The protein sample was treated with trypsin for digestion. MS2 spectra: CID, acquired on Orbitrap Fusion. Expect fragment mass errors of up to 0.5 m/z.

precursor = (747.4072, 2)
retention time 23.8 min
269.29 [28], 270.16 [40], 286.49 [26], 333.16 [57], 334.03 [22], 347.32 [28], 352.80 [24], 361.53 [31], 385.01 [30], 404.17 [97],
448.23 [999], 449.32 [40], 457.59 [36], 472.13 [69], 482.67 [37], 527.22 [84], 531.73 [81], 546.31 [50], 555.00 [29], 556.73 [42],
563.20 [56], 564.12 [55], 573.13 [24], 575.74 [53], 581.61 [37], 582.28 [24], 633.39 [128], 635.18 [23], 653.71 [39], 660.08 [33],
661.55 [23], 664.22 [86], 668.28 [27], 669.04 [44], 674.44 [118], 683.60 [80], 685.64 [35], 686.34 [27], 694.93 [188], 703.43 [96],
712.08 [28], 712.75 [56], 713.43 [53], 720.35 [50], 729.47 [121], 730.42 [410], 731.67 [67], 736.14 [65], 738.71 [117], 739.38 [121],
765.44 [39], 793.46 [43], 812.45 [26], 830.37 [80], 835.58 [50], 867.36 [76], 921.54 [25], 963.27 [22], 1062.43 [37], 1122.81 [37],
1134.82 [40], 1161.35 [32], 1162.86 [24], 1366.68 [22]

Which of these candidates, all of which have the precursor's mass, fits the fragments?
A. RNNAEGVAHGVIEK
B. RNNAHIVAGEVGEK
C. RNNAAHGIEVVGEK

Best fit: C
Totals of matched b and y ions: 5 for A, 9 for B and 16 for C.

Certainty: confident
Matched peaks:
y3	333.16
b3	385.01
b5	527.22
b10^2+	531.73
b6	664.22
b13^2+	674.44
b7-18	703.43
y8-18	812.45
y8	830.37
b10	1062.43